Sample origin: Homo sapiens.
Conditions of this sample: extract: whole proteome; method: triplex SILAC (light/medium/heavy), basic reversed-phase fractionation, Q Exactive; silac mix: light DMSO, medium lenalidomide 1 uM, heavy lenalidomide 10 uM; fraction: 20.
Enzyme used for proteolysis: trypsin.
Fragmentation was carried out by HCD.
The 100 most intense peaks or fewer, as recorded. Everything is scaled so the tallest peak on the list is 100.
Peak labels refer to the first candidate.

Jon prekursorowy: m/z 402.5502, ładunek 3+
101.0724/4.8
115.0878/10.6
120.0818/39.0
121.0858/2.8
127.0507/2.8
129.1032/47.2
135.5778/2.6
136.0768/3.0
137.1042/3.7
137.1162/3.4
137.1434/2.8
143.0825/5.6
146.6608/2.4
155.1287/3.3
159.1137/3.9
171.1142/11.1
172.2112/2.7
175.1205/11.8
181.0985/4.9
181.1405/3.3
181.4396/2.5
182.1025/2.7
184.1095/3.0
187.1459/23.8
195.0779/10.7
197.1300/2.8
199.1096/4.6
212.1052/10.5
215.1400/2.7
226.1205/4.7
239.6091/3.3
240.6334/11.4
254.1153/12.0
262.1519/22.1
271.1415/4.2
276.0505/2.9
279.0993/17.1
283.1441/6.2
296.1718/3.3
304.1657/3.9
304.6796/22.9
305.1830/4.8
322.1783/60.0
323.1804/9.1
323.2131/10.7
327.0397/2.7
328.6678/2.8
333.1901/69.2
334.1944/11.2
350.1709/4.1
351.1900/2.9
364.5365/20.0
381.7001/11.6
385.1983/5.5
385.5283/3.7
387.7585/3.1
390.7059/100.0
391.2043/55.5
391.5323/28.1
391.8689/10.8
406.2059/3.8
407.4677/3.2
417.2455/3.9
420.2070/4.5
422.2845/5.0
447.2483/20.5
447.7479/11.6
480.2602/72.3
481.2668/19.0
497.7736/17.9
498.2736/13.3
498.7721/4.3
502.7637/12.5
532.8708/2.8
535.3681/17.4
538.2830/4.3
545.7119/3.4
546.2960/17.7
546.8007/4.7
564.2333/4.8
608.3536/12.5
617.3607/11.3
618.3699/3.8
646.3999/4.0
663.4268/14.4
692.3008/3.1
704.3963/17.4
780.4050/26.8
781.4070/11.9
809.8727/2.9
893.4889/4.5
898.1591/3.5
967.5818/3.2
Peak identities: 175.1205 = y1+; 262.1519 = y2+; 333.1901 = y3+; 480.2602 = y4+; 240.6334 = y4++; 608.3536 = y5+; 304.6796 = y5++; 780.4050 = y7+; 390.7059 = y7++; 893.4889 = y8+; 447.2483 = y8++; 497.7736 = y9++; 546.2960 = y10++; 364.5365 = y10+++; 212.1052 = b2+; 296.1718 = y5-NH3++; 381.7001 = y7-H2O++; 195.0779 = b2-NH3+; 184.1095 = a2+; 171.1142 = IG internal; 181.0985 = PT-H2O internal; 187.1459 = TI-CO internal; 197.1300 = TI-H2O internal; 199.1096 = PT internal; 215.1400 = TI internal; 120.0818 = F immonium; 121.0858 = F immonium iso1; 305.1830 = y5++ iso1; 334.1944 = y3+ iso1; 391.2043 = y7++ iso1; 447.7479 = y8++ iso1; 481.2668 = y4+ iso1; 498.2736 = y9++ iso1; 498.7721 = y9++ iso2; 546.8007 = y10++ iso1; 781.4070 = y7+ iso1
Possible identities:
1) NPTIGDKFASR | 99%
Modified residues: none
Theoretical neutral mass: 1204.6200 Da
Error: +7.2 ppm
Matched intensity: 62%
Cleavages seen: 9 of 10
Source protein: DNA-directed RNA polymerase I subunit RPA2 (POLR1B, Q9H9Y6)
Protein's organism: Homo sapiens
Measured neutral mass: 1204.629 Da
Order not fixed by the main ion series: G5-D6